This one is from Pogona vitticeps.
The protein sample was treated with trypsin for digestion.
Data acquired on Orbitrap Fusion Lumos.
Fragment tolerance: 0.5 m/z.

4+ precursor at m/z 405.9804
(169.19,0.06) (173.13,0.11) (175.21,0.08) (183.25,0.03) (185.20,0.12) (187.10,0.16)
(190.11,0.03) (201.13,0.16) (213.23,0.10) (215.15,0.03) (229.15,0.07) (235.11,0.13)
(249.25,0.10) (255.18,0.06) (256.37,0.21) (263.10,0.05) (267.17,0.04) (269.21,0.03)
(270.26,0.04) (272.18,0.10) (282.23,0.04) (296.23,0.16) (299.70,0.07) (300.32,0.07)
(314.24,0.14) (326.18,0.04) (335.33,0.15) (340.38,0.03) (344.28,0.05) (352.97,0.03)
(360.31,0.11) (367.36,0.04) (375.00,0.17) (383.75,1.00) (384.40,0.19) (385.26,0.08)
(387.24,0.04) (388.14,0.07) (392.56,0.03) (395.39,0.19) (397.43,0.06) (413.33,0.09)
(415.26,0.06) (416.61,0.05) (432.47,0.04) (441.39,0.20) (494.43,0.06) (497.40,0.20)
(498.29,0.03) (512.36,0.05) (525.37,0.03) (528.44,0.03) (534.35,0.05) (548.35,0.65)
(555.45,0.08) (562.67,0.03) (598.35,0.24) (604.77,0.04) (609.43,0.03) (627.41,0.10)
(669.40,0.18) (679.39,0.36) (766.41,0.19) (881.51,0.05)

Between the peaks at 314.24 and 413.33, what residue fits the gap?
Subtraction gives 99.09, which matches the residue mass of valine (V) (99.07).

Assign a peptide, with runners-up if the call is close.
LVTVVDLDPATHGKR
Probability correct: 99%

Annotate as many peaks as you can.
175.21 -> y1 | 185.20 -> a2 | 213.23 -> b2 | 249.25 -> y4²⁺ | 256.37 -> y7³⁺ | 296.23 -> b3-H2O | 299.70 -> y5²⁺ | 314.24 -> b3 | 335.33 -> y6²⁺ | 360.31 -> y3 | 383.75 -> y7²⁺ | 395.39 -> b4-H2O | 413.33 -> b4 | 441.39 -> y8²⁺ | 494.43 -> b5-H2O | 497.40 -> y4 | 498.29 -> y4 iso1 | 555.45 -> y10²⁺ | 598.35 -> y5 | 604.77 -> y11²⁺ | 609.43 -> b6-H2O | 627.41 -> b6 | 669.40 -> y6 | 766.41 -> y7 | 881.51 -> y8

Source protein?
Complement C3 (C3, A0ABM5FQH8), residues 932 to 946.

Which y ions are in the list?
y1, y3, y4, y5, y6, y7, y8, y10 and y11.

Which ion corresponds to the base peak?
The signal at m/z 383.75 corresponds to y7²⁺, namely the last 7 residues (PATHGKR), charge 2+.

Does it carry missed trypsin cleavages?
Total missed: 1 (after K14).